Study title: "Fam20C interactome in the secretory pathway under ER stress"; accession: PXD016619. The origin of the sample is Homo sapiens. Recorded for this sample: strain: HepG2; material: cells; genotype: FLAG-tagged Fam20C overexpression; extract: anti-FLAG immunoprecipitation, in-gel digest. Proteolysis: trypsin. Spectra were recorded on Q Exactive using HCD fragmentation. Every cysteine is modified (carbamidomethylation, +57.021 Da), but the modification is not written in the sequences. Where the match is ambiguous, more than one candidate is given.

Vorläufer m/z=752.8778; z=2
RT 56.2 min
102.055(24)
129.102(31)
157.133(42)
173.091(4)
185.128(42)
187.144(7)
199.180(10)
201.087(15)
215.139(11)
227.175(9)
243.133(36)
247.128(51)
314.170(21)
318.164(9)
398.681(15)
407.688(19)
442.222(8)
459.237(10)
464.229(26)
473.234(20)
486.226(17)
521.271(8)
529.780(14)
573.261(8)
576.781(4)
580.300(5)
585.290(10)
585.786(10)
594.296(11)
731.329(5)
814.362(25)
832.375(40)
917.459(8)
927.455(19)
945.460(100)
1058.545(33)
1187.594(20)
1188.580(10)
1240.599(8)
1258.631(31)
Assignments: 247.128 y2, 318.164 y3, 486.226 b5, 573.261 b6, 731.329 b8, 832.375 b9, 945.460 b10, 473.234 b10++, 1058.545 b11, 529.780 b11++, 1187.594 b12, 594.296 b12++, 1258.631 b13, 814.362 b9-H2O, 407.688 b9-H2O++, 927.455 b10-H2O, 464.229 b10-H2O++, 585.290 b12-H2O++, 585.786 b12-NH3++, 917.459 a10, 157.133 internal AL-CO, 173.091 internal EA-CO, 185.128 internal AL, 187.144 internal TL-CO, 199.180 internal LL-CO, 201.087 internal EA, 215.139 internal TL, 227.175 internal LL, 243.133 internal LE, 314.170 internal LEA, 102.055 imm E
Candidates, best first:
- KDGNASGTTLLEALD, very high, 99%
Mods: none; Calculated monoisotopic mass: 1503.7417 Da; Backbone bonds with an ion: 8 of 14; Measured neutral mass: 1503.741 Da; Specificity: one end was not made by the enzyme